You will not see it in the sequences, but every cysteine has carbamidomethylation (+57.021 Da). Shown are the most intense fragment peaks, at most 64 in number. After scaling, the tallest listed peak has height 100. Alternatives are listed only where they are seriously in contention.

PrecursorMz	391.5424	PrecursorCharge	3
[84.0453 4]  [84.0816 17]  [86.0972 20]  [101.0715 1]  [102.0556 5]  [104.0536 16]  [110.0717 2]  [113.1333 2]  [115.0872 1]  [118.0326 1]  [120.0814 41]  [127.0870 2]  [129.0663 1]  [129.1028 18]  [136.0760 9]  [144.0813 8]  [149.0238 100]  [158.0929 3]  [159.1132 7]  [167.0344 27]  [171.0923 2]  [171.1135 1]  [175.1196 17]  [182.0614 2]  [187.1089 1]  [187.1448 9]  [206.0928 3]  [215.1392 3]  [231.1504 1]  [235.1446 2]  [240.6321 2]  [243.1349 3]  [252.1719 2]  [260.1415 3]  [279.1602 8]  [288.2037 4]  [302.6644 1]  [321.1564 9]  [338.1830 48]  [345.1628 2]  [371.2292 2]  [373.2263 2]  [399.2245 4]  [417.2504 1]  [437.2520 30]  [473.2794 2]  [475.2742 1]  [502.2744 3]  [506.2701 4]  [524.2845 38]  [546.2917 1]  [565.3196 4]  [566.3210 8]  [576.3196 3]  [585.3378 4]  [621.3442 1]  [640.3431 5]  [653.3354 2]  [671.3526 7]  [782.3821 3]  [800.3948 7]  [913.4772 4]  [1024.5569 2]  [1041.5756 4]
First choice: MKLEFSVYR (0.99)
Modified residues: none
Chemical formula: C54H85N13O14S
Calculated mass: 1171.6060 Da
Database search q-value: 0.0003
Protein: Succinate dehydrogenase iron-sulfur subunit (sdhB, A0A7H8UKA4)
Interpreted peaks:
ion	m/z
y1	175.12
y2	338.18
y3	437.25
y4	524.28
y5	671.35
y6	800.39
y7	913.48
y8	1041.58
b2	260.14
b3	373.23
b4	502.27
y1-NH3	158.09
y2-NH3	321.16
y4-H2O	506.27
y5-H2O	653.34
y6-H2O	782.38
y8-NH3	1024.56
int. SV-CO	159.11
int. SV	187.11
int. LE-CO	215.14
int. LE	243.13
int. KLE	371.23
imm. E-H2O	84.05
imm. K-NH3	84.08
imm. L/I	86.10
imm. E	102.06
imm. M	104.05
imm. F	120.08
imm. Y	136.08

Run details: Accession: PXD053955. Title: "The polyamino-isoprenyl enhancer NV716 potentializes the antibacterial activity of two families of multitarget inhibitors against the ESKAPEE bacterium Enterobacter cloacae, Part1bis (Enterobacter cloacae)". Sample organism: Enterobacter cloacae. Sample details: strain: ATCC 23355; material: cell lysate; extract: streptavidin enrichment of click-labelled proteins. The enzyme used for digestion was trypsin. Mass spectrometer: Q Exactive Plus. Charge deconvolution was applied to those fragments whose charge was readable.